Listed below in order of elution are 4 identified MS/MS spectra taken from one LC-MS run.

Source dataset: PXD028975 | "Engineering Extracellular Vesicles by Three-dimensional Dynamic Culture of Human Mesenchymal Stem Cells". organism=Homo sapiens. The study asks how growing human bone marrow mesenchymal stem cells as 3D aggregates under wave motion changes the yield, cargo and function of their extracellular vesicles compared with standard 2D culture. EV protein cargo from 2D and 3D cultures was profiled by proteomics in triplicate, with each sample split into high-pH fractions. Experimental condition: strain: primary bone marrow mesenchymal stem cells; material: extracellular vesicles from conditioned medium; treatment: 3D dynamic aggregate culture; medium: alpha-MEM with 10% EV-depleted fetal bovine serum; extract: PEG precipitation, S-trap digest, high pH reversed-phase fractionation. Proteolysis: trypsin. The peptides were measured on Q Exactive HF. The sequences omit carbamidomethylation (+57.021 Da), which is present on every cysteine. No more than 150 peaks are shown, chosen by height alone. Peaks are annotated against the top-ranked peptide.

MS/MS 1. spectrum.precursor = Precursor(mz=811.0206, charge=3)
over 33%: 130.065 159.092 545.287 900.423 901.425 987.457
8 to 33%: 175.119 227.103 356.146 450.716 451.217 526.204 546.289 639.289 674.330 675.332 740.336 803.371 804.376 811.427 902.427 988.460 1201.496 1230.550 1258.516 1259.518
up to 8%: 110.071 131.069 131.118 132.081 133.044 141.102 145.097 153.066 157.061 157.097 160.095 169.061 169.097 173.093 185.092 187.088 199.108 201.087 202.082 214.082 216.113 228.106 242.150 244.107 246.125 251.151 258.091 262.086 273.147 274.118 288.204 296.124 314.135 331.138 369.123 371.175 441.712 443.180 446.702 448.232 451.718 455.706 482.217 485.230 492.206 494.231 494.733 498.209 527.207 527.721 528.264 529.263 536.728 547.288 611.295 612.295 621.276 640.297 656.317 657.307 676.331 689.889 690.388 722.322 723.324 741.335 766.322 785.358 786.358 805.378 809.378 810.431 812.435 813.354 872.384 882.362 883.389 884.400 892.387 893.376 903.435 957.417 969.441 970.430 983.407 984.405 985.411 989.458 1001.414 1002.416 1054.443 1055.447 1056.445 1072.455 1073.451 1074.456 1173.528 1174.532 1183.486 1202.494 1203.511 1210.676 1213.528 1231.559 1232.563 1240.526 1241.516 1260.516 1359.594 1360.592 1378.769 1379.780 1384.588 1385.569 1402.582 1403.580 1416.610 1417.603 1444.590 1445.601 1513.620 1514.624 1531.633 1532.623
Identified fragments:
175.12,y1 +R
969.44,y7
1258.52,y9 +EC
1444.59,y10 +W
242.15,b5++
987.46,b9
494.23,b9++
1173.53,b10 +W
141.10,b3-H2O++
970.43,b9-NH3
485.23,b9-H2O++
133.04,imm(C(cam))
159.09,imm(W)
160.10,imm(W) iso1
494.73,b9++ iso1
988.46,b9 iso1
989.46,b9 iso2
1174.53,b10 iso1
1259.52,y9 iso1
1260.52,y9 iso2
1445.60,y10 iso1
Best match: KVASPGWTCWECDCLFMQR (good)
Mods: only the fixed ones; Calculated mass: 2430.0377 Da; Mass error: +0.9 ppm; Matched intensity: 22%; Source protein: Zinc finger protein 532 (ZNF532, Q9HCE3); Protein positions: 1019-1037; Residues whose order the peaks leave open: K1-P5, G6-C9, E11-C12, D13-Q18

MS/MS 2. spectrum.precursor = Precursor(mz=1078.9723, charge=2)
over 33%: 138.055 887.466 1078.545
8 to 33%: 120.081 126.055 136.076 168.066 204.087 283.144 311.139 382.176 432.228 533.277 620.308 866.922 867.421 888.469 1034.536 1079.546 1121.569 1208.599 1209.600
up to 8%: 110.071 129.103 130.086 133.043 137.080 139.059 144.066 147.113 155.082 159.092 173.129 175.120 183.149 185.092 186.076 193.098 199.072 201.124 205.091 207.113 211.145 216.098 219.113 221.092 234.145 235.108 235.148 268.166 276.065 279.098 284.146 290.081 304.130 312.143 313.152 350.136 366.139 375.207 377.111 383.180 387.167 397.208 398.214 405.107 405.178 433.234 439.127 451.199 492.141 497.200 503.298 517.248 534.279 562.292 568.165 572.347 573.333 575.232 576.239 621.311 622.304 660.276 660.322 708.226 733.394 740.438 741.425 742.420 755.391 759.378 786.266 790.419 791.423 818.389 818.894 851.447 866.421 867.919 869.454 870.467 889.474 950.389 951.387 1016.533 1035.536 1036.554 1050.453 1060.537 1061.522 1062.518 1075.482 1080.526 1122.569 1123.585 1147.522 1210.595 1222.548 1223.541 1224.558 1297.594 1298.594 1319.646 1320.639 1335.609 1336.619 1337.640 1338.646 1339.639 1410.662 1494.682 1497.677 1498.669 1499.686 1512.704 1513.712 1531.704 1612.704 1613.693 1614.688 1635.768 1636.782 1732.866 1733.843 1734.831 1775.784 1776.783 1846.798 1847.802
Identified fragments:
147.11,y1 +K
375.21,y3 +PM
432.23,y4 +G
533.28,y5 +T
620.31,y6 +S
733.39,y7 +I
790.42,y8 +G
1208.60,y12
1337.64,y13 +E
1497.68,y14 +C
1612.70,y15 +D
1846.80,y17 +AY
311.14,b2 +YF
382.18,b3 +A
129.10,y1-H2O
130.09,y1-NH3
660.32,y13-H2O++
283.14,a2
350.14,int AYD
405.11,int DCE
405.18,int SFP(+15.99)G
439.13,int YDC
120.08,imm(F)
133.04,imm(C(cam))
136.08,imm(Y)
137.08,imm(Y) iso1
284.15,a2 iso1
312.14,b2 iso1
383.18,b3 iso1
433.23,y4 iso1
534.28,y5 iso1
621.31,y6 iso1
791.42,y8 iso1
1209.60,y12 iso1
1210.60,y12 iso2
1338.65,y13 iso1
1339.64,y13 iso2
1498.67,y14 iso1
1499.69,y14 iso2
1847.80,y17 iso1
Best match: YFAYDCEASFP(+15.99)GISTGPMK (firm)
Mods: oxidation on P11; Calculated mass: 2155.9231 Da; Mass error: +3.2 ppm; Matched intensity: 33%; Source protein: Laminin subunit beta-1 (LAMB1, P07942); Protein positions: 165-183; Residues whose order the peaks leave open: Y1-F2, A8-P11, P17-M18

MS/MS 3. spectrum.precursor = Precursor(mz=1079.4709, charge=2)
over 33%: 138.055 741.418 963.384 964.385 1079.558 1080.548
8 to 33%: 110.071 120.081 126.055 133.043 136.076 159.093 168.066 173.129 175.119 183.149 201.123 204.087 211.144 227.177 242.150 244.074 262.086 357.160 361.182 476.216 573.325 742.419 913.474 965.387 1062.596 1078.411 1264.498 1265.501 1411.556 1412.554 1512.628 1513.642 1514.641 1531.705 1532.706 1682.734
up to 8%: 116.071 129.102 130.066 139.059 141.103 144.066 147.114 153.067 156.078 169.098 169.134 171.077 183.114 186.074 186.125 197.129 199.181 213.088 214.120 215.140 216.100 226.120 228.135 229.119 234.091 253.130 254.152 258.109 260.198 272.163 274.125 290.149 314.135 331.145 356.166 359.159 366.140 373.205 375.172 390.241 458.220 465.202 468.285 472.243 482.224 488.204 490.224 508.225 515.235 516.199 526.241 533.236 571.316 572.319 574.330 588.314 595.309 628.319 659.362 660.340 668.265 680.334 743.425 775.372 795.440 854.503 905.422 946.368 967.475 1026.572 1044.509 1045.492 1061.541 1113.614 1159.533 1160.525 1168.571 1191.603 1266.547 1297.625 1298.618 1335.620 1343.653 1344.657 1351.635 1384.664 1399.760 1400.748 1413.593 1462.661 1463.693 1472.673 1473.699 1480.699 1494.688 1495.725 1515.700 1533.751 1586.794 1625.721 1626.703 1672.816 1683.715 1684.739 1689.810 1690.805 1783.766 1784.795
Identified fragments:
175.12,y1 +R
290.15,y2 +D
490.22,y4 +AE
963.38,y8
1264.50,y10 +WD
1411.56,y11 +F
1512.63,y12 +T
1625.72,y13 +L
1682.73,y14 +G
1783.77,y15 +T
262.09,b2 +CT
375.17,b3 +I
476.22,b4 +T
533.24,b5 +G
946.37,y8-NH3
244.07,b2-H2O
357.16,b3-H2O
515.24,b5-H2O
628.32,b6-H2O
133.04,a1
234.09,a2
254.15,int ITG-H2O
272.16,int ITG
120.08,imm(F)
159.09,imm(W)
964.39,y8 iso1
965.39,y8 iso2
1265.50,y10 iso1
1412.55,y11 iso1
1513.64,y12 iso1
1514.64,y12 iso2
Best match: CTITGLTFWDPSCEAEDR (firm)
Mods: only the fixed ones; Calculated mass: 2156.9143 Da; Mass error: +6.0 ppm; Matched intensity: 34%; Source protein: Endoglin (ENG, P17813); Protein positions: 382-399; Residues whose order the peaks leave open: C1-T2, W9-D10, P11-E14, A15-E16

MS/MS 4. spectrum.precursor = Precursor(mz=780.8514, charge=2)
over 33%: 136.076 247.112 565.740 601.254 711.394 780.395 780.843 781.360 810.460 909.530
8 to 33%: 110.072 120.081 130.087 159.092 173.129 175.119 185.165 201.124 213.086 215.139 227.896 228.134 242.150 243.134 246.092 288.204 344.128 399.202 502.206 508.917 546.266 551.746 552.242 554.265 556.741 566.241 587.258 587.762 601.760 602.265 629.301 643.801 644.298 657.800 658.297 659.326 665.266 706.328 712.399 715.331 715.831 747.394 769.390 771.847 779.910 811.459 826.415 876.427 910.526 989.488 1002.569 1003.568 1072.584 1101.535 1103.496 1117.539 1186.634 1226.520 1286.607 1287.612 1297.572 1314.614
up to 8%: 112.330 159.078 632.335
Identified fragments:
175.12,y1 +R
288.20,y2 +I
632.34,y5 +TEN
657.80,y11++
247.11,b2 +VM(+15.99)
1297.57,y11-NH3
771.85,prec-H2O++
110.07,imm(H)
658.30,y11++ iso1
Best match: VM(+15.99)HDEVSDTENIR (good)
Mods: oxidation on M2; Calculated mass: 1559.6886 Da; Mass error: -0.2 ppm; Matched intensity: 14%; Source protein: Ras-specific guanine nucleotide-releasing factor 2 (RASGRF2, O14827); Protein positions: 425-437; Residues whose order the peaks leave open: V1-M2, H3-D8, T9-N11
Likely co-fragmented peptide: LEMNYVVGGVVSHR, 2+, precursor 780.40. Ions: b2 243.13, y7 711.39, y8 810.46, y9 909.53, y10 1072.58, y11 1186.63